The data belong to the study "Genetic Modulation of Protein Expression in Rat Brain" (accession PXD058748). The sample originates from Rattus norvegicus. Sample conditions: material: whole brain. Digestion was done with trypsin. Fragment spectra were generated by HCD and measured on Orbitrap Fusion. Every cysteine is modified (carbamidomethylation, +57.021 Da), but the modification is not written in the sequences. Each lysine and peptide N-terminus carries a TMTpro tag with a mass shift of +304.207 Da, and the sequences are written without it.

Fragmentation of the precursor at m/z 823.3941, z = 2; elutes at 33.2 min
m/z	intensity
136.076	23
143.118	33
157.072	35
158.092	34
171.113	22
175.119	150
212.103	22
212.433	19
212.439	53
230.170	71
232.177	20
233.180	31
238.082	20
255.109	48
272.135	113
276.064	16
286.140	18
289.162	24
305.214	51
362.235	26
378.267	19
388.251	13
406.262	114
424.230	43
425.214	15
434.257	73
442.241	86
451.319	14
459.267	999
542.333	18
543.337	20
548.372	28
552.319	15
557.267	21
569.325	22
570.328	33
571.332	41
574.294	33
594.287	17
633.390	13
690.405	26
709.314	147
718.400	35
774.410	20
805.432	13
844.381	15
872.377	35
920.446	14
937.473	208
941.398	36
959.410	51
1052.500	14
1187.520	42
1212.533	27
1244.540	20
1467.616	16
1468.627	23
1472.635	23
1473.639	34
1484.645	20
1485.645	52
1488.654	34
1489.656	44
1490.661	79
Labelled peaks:
ion	m/z
y1 +R	175.12
y2 +N	289.16
y4 +GI	459.27
y5 +D	574.29
y7 +SI	774.41
y8 +Y	937.47
y9 +D	1052.50
y10 +C	1212.53
b1 +E	434.26
b2 +C	594.29
b3 +D	709.31
b4 +Y	872.38
b5 +S	959.41
b7 +ID	1187.52
b8 +G	1244.54
y1-NH3	158.09
y2-NH3	272.14
y4-NH3	442.24
y5-NH3	557.27
y8-NH3	920.45
b5-H2O	941.40
a1	406.26
a4	844.38
int(GI-CO)	143.12
int(GI)	171.11
int(CD)	276.06
int(IDG)	286.14
immonium Y	136.08
intact tag	305.21
Sequence: ECDYSIDGINR
Match probability: 0.99
Formula: C62[13C]7H109N17[15N]2O25S; Monoisotopic mass: 1644.7738 Da; Precursor error: -0.1 ppm; Matched intensity: 70%; Bonds covered: 10 of 10; Residues the ladder does not order: none